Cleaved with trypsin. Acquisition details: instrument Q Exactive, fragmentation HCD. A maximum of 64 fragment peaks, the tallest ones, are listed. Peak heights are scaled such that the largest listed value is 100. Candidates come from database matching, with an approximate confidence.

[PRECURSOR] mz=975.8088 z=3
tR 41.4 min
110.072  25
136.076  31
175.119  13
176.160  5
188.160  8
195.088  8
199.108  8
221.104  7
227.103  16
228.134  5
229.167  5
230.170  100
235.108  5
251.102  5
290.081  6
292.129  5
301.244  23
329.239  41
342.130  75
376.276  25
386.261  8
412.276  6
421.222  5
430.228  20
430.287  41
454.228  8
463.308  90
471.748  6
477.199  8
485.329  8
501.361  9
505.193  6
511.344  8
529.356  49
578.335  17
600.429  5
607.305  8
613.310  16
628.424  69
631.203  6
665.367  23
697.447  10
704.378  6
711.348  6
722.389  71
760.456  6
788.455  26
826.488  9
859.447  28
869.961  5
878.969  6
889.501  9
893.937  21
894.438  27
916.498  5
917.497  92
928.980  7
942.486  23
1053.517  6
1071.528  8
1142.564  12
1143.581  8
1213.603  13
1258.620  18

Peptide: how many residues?
Residue count: 23.

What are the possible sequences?
1. (tmt)-VTVVC(cam)EPEDYAGVAAEM(ox)HGSDSK(tmt), almost certain, 99%

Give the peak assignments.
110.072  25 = imm. H
136.076  31 = imm. Y
175.119  13 = unassigned
176.160  5 = unassigned
188.160  8 = unassigned
195.088  8 = int HG
199.108  8 = int EP-CO
221.104  7 = unassigned
227.103  16 = int EP
228.134  5 = int AGV
229.167  5 = unassigned
230.170  100 = cleaved tag
235.108  5 = int YA
251.102  5 = unassigned
290.081  6 = int C(cam)E
292.129  5 = int YAG
301.244  23 = a(1)
329.239  41 = b(1)
342.130  75 = int PED
376.276  25 = y(1)
386.261  8 = unassigned
412.276  6 = b(2)-H2O
421.222  5 = y(6)-H2O++
430.228  20 = y(6)++
430.287  41 = b(2)
454.228  8 = unassigned
463.308  90 = y(2)
471.748  6 = unassigned
477.199  8 = unassigned
485.329  8 = unassigned
501.361  9 = a(3)
505.193  6 = int PEDY
511.344  8 = b(3)-H2O
529.356  49 = b(3)
578.335  17 = y(3)
600.429  5 = a(4)
607.305  8 = unassigned
613.310  16 = unassigned
628.424  69 = b(4)
631.203  6 = unassigned
665.367  23 = y(4)
697.447  10 = unassigned
704.378  6 = y(5)-H2O
711.348  6 = unassigned
722.389  71 = y(5)
760.456  6 = a(5)
788.455  26 = b(5)
826.488  9 = unassigned
859.447  28 = y(6)
869.961  5 = unassigned
878.969  6 = unassigned
889.501  9 = a(6)
893.937  21 = unassigned
894.438  27 = unassigned
916.498  5 = unassigned
917.497  92 = b(6)
928.980  7 = unassigned
942.486  23 = y(7)-CH4SO
1053.517  6 = unassigned
1071.528  8 = y(8)-CH4SO
1142.564  12 = y(9)-CH4SO
1143.581  8 = unassigned
1213.603  13 = y(10)-CH4SO
1258.620  18 = b(9)

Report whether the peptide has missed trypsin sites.
No site was missed.

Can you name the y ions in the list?
y1, y2, y3, y4, y5 and y6.